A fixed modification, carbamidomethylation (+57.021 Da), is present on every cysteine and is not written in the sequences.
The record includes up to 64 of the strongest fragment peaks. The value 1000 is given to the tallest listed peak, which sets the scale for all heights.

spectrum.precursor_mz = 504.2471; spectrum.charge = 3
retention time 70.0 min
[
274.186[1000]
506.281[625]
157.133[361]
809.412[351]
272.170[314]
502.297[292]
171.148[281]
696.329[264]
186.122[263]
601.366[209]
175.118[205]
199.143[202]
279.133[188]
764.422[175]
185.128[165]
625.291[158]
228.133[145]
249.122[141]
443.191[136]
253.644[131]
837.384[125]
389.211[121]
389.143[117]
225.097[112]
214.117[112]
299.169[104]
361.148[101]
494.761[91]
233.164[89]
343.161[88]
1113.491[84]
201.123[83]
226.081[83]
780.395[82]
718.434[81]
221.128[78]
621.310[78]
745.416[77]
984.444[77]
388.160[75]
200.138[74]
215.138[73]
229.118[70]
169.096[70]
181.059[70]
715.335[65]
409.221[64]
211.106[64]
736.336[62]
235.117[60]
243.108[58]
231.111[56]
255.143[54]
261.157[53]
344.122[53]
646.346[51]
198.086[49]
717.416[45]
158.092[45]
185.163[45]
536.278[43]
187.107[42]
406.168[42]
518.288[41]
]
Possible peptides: {"ALNVEFTDDPHPR": "99%"}
Modifications: none
Calculated mass: 1509.7212 Da
Mass error: -1.1 ppm
Bonds covered: 10 of 12
Peptide ends: one end was not made by the enzyme
Peak annotations:
[
274.186[1000] <?>
506.281[625] <y4>
157.133[361] <a2>
809.412[351] <?>
272.170[314] <y2>
502.297[292] <?>
171.148[281] <?>
696.329[264] <?>
186.122[263] <?>
601.366[209] <?>
175.118[205] <y1>
199.143[202] <?>
279.133[188] <?>
764.422[175] <?>
185.128[165] <b2>
625.291[158] <?>
228.133[145] <?>
249.122[141] <?>
443.191[136] <?>
253.644[131] <y4++>
837.384[125] <y7>
389.211[121] <?>
389.143[117] <?>
225.097[112] <?>
214.117[112] <?>
299.169[104] <b3>
361.148[101] <?>
494.761[91] <?>
233.164[89] <?>
343.161[88] <internal-NVE>
1113.491[84] <y9>
201.123[83] <?>
226.081[83] <?>
780.395[82] <?>
718.434[81] <?>
221.128[78] <?>
621.310[78] <y5>
745.416[77] <?>
984.444[77] <y8>
388.160[75] <?>
200.138[74] <?>
215.138[73] <?>
229.118[70] <?>
169.096[70] <?>
181.059[70] <?>
715.335[65] <?>
409.221[64] <?>
211.106[64] <?>
736.336[62] <y6>
235.117[60] <?>
243.108[58] <?>
231.111[56] <?>
255.143[54] <y2-NH3>
261.157[53] <?>
344.122[53] <?>
646.346[51] <?>
198.086[49] <?>
717.416[45] <?>
158.092[45] <y1-NH3>
185.163[45] <?>
536.278[43] <?>
187.107[42] <?>
406.168[42] <?>
518.288[41] <?>
]

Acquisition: The peptides result from digestion with trypsin. The instrument in this experiment was Q Exactive.